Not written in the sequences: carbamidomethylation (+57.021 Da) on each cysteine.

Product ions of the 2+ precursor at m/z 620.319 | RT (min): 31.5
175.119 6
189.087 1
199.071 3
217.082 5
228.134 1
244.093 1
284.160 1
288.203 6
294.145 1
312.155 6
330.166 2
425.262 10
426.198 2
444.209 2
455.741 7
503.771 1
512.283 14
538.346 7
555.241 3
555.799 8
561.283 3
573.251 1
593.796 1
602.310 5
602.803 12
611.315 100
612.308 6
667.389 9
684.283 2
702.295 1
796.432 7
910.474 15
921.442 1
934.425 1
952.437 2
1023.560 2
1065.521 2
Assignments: y(1) +R = 175.12, y(2) +I = 288.20, y(3) +H = 425.26, y(4) +L = 538.35, y(5) +E = 667.39, y(6) +E = 796.43, y(7) +N = 910.47, y(7)^2+ = 455.74, y(8) +I = 1023.56, y(8)^2+ = 512.28, y(9)^2+ +S = 555.80, b(2) +ES = 217.08, b(3) +I = 330.17, b(4) +N = 444.21, b(5) +E = 573.25, b(6) +E = 702.30, b(8) +LH = 952.44, b(9) +I = 1065.52, y(8)-NH3^2+ = 503.77, b(2)-H2O = 199.07, b(3)-H2O = 312.16, b(4)-H2O = 426.20, b(5)-H2O = 555.24, b(6)-H2O = 684.28, b(8)-H2O = 934.43, a(2) = 189.09, prec-H2O^2+ = 611.32, internal IN = 228.13, internal NE = 244.09
Ranked matches:
- ESINEELHIR: 0.99
Matched intensity: 88%
Cleavages seen: 9 of 9
Neutral mass: 1238.623 Da

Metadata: Recorded for this sample: run type: standard. The experiment used HCD for fragmentation. These are synthetic peptides, not a digest.